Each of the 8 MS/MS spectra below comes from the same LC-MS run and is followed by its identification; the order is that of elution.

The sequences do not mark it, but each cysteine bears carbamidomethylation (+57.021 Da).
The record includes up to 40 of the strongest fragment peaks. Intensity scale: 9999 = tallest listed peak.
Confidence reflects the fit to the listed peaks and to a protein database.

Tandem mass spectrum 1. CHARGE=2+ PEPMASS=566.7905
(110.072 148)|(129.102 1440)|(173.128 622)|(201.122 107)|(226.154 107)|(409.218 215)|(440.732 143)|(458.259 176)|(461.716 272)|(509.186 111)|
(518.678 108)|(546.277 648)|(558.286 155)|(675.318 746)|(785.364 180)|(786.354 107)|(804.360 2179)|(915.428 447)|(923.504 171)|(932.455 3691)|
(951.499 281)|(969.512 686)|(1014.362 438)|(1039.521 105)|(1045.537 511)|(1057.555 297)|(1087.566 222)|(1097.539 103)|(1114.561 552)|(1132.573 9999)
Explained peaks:
H immonium	110.07
a2	173.13
b2	201.12
y3	409.22
b7^2+	440.73
b4	458.26
y4	546.28
y5	675.32
y6-H2O	786.35
y6	804.36
y7-NH3	915.43
a8	923.50
y7	932.46
b8	951.50
y8	1045.54
p	1132.57
Peptide matches:
* SLKEEHRAY (99%)
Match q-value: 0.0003 | Observed mass: 1131.566 Da

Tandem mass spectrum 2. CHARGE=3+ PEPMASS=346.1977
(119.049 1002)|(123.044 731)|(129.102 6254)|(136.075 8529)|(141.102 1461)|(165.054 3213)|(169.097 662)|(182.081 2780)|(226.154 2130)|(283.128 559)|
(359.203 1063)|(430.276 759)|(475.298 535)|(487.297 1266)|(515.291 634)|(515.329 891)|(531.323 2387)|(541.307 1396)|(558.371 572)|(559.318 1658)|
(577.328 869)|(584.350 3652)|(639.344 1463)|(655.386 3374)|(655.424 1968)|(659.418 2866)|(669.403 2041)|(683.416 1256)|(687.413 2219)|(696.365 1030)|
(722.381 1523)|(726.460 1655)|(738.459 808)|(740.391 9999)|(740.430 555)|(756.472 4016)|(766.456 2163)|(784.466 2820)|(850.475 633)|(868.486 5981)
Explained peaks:
Y immonium	136.08
a2	141.10
b2	169.10
y1	182.08
PK internal	226.15
y2	283.13
TTR internal	359.20
KTTR internal	487.30
PKTTR internal	584.35
y5	639.34
b6	655.39
PKTTRV internal	683.42
y6-H2O	722.38
y6	740.39
y7-H2O	850.48
y7	868.49
Peptide matches:
* APKTTRVTY (99%)
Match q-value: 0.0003 | Observed mass: 1035.571 Da

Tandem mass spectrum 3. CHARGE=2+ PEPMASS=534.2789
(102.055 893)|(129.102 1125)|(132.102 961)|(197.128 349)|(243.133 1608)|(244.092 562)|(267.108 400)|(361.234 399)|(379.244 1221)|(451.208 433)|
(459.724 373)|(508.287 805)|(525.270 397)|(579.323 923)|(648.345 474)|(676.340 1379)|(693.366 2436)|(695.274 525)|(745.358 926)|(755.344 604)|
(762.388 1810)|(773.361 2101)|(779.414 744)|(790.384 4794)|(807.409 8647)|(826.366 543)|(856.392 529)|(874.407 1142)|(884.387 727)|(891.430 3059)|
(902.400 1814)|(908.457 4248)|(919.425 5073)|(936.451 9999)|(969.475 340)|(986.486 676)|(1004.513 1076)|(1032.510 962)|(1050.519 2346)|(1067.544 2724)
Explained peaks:
E immonium	102.06
y1	132.10
y2-H2O	243.13
NE internal	244.09
HE internal	267.11
b3-H2O	361.23
b3	379.24
b8-H2O^2+	459.72
b4	508.29
p-H2O^2+	525.27
b5	579.32
b6-NH3	676.34
b6	693.37
a7	779.41
b7-NH3	790.38
b7	807.41
y7	826.37
a8	908.46
b8-NH3	919.43
b8	936.45
p	1067.54
Peptide matches:
* KLHEANNEL (99%)
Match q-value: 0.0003 | Observed mass: 1066.543 Da

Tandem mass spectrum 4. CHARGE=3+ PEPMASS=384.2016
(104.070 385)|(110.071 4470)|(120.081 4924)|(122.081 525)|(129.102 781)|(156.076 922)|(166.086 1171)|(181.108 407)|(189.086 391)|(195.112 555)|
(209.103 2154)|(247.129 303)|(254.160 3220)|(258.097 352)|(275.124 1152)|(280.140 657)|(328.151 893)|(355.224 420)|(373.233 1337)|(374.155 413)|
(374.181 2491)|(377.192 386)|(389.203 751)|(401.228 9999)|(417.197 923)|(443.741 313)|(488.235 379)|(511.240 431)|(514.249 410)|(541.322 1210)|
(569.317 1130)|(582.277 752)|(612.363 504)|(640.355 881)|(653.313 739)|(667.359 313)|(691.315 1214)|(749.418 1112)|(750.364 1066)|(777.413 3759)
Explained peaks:
H immonium	110.07
F immonium	120.08
y1	166.09
AH-CO internal	181.11
AH internal	209.10
HH-CO internal	247.13
b2	254.16
HH internal	275.12
AAH internal	280.14
a3	373.23
y3	374.18
PAAH internal	377.19
b3	401.23
AAHH internal	417.20
y4	511.24
PAAHH internal	514.25
a5	541.32
b5	569.32
y5	582.28
a6	612.36
b6	640.36
y6	653.31
a7	749.42
y7	750.36
b7	777.41
Peptide matches:
* RPFPAAHHAF (99%)
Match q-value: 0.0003 | Observed mass: 1149.583 Da

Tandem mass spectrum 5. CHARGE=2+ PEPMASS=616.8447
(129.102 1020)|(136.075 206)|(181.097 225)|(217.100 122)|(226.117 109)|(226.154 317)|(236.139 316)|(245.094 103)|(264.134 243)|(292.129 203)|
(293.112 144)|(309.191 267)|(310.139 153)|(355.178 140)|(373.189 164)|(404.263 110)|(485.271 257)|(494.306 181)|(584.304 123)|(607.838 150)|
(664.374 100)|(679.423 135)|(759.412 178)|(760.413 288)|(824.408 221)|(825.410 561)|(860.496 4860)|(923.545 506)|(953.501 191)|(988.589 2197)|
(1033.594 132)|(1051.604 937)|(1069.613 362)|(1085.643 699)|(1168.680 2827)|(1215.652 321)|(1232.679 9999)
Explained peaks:
Y immonium	136.08
b2-CH4SO	181.10
a2	217.10
b2	245.09
y2-H2O	292.13
y2-NH3	293.11
b3-CH4SO	309.19
y2	310.14
b3-H2O	355.18
b3	373.19
p-H2O^2+	607.84
y5	664.37
PVRVVQ internal	679.42
y7	860.50
b8	923.55
y8	988.59
b9-H2O	1033.59
b9	1051.60
y9	1085.64
p	1232.68
Peptide matches:
* M[Oxidation]PKPVRVVQY (99%)
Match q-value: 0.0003 | Observed mass: 1231.675 Da

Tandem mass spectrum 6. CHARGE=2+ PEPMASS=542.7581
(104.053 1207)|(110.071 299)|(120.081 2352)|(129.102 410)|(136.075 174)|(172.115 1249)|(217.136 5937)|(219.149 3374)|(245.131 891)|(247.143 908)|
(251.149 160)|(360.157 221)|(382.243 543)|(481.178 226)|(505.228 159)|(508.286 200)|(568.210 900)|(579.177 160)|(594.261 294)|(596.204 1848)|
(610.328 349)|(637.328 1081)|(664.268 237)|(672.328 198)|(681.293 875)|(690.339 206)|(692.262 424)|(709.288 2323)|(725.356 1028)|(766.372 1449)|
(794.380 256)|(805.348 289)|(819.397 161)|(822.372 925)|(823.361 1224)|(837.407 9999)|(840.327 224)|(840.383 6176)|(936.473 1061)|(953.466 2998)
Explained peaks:
M immonium	104.05
H immonium	110.07
a2	217.14
b2	245.13
HL internal	251.15
b3	360.16
y3	382.24
DNNH internal	481.18
y5	610.33
y6	725.36
y7-H2O	822.37
y7-NH3	823.36
b7	840.33
y7	840.38
y8	953.47
Peptide matches:
* MLDDNNHLI (99%)
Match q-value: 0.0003 | Observed mass: 1083.502 Da

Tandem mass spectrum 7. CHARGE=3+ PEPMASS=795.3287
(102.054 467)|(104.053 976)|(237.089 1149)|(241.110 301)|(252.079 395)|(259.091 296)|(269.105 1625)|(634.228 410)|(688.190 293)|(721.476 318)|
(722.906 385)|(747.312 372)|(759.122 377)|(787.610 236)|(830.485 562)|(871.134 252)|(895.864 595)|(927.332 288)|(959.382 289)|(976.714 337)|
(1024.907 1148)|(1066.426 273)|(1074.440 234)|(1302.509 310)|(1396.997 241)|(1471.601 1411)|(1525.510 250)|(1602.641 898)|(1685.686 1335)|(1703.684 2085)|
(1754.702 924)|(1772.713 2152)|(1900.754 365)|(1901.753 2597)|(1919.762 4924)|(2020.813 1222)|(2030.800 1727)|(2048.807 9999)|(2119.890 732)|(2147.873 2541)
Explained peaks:
E immonium	102.05
M immonium	104.05
y2	237.09
a2	241.11
EE internal	259.09
b2	269.11
b5	634.23
b6	747.31
b16^2+	895.86
b18^2+	1024.91
b19^2+	1074.44
b13	1471.60
b14	1602.64
b15-H2O	1685.69
b15	1703.68
b16-H2O	1772.71
b17-H2O	1901.75
b17	1919.76
a18	2020.81
b18-H2O	2030.80
b18	2048.81
a19	2119.89
b19	2147.87
Peptide matches:
* MHSYDLGMNHLGDMTSEEVMS (99%)
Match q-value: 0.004 | Observed mass: 2382.964 Da

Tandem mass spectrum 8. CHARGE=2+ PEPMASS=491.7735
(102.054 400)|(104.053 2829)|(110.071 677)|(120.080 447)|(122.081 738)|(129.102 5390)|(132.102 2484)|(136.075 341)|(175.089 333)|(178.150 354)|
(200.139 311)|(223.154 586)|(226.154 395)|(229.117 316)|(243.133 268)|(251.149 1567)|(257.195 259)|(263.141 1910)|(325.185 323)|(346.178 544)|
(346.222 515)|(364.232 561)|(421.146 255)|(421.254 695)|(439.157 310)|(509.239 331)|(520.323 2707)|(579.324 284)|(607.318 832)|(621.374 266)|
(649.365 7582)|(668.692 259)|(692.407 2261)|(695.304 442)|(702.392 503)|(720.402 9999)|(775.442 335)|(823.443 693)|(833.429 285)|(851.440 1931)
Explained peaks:
E immonium	102.05
M immonium	104.05
H immonium	110.07
y1	132.10
a2	223.15
VE internal	229.12
b2	251.15
y2	263.14
b6^2+	325.19
b3-H2O	346.22
b3	364.23
b4	421.25
b5	520.32
a6	621.37
b6	649.37
a7	692.41
b7-H2O	702.39
b7	720.40
a8	823.44
b8-H2O	833.43
b8	851.44
Peptide matches:
* HLLGVEAML (99%)
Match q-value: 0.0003 | Observed mass: 981.532 Da

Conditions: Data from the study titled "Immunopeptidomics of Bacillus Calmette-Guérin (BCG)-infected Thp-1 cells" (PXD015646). Experimental condition: organism: Homo sapiens infected with Mycobacterium bovis BCG; strain: THP-1; material: macrophage-like cells (PMA-differentiated); treatment: infection with BCG-GFP; extract: HLA class I-bound peptides (W6/32 immunoprecipitation); fraction: pooled odd HPLC fractions. Undigested sample; no protease applied. Data acquired on Orbitrap Fusion Lumos.